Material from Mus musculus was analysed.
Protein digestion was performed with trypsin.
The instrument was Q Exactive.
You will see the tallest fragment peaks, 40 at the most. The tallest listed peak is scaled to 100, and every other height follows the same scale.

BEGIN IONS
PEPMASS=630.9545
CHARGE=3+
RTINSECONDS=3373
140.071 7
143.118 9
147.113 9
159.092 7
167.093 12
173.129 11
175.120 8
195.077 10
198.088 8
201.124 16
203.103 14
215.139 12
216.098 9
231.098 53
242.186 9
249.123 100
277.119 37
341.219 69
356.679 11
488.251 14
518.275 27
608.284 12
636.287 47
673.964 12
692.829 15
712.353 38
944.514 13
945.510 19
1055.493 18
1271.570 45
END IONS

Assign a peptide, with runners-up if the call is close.
FETEISEDDIH(cam)ANWK
Chance of being right: 90%
Runners-up: none

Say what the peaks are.
m/z 147.113: y1
m/z 159.092: imm W
m/z 173.129: int(IS-CO)
m/z 201.124: int(IS)
m/z 203.103: int(ET-CO)
m/z 231.098: int(ET)
m/z 249.123: a2
m/z 277.119: b2
m/z 356.679: y5^2
m/z 518.275: y4
m/z 636.287: y10^2
m/z 692.829: y11^2
m/z 712.353: y5
m/z 1055.493: y8
m/z 1271.570: y10

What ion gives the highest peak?
m/z 249.123 represents a2, namely the first 2 residues (FE), charge 1+, minus CO.